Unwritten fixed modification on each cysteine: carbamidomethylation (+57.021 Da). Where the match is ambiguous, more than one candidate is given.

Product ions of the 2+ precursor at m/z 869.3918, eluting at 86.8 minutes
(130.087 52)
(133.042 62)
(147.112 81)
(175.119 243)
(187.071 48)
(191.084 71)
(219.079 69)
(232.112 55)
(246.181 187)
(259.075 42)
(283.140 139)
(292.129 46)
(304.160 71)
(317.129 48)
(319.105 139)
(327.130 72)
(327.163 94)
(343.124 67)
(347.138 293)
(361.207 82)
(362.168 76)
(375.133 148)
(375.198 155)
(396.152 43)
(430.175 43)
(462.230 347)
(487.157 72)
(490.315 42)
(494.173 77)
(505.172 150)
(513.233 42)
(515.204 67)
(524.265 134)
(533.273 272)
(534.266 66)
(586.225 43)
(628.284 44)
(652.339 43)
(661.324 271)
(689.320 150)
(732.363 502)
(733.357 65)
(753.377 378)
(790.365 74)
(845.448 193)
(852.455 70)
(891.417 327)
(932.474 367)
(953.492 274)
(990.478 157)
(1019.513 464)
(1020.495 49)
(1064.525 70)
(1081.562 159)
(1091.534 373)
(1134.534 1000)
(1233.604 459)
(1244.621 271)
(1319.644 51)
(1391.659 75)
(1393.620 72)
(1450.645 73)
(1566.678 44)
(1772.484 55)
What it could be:
1. M[+15.9949]AQM[+15.9949]YQTVTQYDVK [firm]
Modifications: oxidation on M1 and oxidation on M4 | Monoisotopic mass: 1736.7750 Da | Precursor mass error: -3.4 ppm | Backbone bonds with an ion: 12 of 13 | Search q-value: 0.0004 | Stretches of unproven order: M1-A2
Assigned peaks: 753.377 y6; 347.138 b3; 953.492 y8; 1244.621 y10; 246.181 y2; 1081.562 y9; 283.140 b3-CH4SO; 524.265 y4; 361.207 y3; 147.112 y1; 494.173 b4; 1391.659 y11; 191.084 a2; 852.455 y7; 1064.525 y9-NH3; 219.079 b2; 130.087 y1-NH3; 652.339 y5; 430.175 b4-CH4SO

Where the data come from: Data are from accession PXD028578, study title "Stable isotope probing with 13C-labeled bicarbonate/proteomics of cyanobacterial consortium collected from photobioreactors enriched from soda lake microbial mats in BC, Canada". Sample source (organism): Phormidium sp. OSCR. Recorded for this sample: material: cell pellet; treatment: 13C-bicarbonate (2% 13C); setting: stirred photobioreactor, 16:8 h light:dark. The digest was prepared with trypsin. Spectra were acquired by HCD fragmentation; the instrument was Q Exactive.